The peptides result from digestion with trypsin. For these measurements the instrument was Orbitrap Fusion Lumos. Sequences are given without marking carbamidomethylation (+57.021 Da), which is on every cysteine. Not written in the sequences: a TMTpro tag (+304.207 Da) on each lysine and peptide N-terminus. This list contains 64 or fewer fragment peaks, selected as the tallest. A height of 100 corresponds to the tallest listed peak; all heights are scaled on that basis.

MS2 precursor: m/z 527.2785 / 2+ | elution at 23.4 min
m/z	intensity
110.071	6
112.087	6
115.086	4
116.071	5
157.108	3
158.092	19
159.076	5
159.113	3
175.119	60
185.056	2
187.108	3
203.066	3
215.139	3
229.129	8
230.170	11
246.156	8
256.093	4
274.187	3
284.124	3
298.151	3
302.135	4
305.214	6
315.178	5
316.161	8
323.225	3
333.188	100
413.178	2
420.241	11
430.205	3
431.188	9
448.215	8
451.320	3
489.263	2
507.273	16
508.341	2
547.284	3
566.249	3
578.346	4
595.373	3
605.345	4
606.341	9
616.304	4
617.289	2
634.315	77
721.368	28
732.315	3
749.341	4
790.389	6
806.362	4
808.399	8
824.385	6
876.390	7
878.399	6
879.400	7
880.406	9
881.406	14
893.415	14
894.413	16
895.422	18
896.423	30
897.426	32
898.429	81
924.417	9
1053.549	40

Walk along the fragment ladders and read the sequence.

At charge 2+, a precursor m/z of 527.2785 gives a neutral mass of 1052.542 Da.

y-ion series, C-terminus onward, starting at 19.018 (water plus a proton):
y1 175.119: +156.101 = R
y2 246.156: +71.037 = A
y3 333.188: +87.032 = S
y4 448.215: +115.027 = D
y5 547.284: +99.069 = V
y6 634.315: +87.031 = S
Last y ion to MH+: 419.23 = D with the terminal +304.21

b fragments, read from the N-terminus, starting with one proton (1.007):
b1 420.241: +419.234 = D with the terminal +304.21
b2 507.273: +87.032 = S
b3 606.341: +99.068 = V
b4 721.368: +115.027 = D
b5 808.399: +87.031 = S
What is left from the last b ion to MH+ less water: 227.14 = tentatively A + R, or L/I + N, or Q + V, order unknown

Assigned peptide DSVDSAR, theoretical mass 1052.542 Da.

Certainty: confident
Peak identities: 112.09 = imm R-NH3 | 157.11 = y1-H2O | 158.09 = y1-NH3 | 159.08 = internal SA | 159.11 = internal SV-CO | 175.12 = y1 | 185.06 = internal DS-H2O | 187.11 = internal SV | 203.07 = internal DS | 229.13 = y2-NH3 | 246.16 = y2 | 284.12 = internal SVD-H2O | 302.14 = internal SVD | 305.21 = tag ion | 315.18 = y3-H2O | 316.16 = y3-NH3 | 333.19 = y3 | 420.24 = b1 | 430.21 = y4-H2O | 431.19 = y4-NH3 | 448.22 = y4 | 489.26 = b2-H2O | 507.27 = b2 | 547.28 = y5 | 578.35 = a3 | 606.34 = b3 | 616.30 = y6-H2O | 617.29 = y6-NH3 | 634.32 = y6 | 721.37 = b4 | 790.39 = b5-H2O | 808.40 = b5 | 1053.55 = parent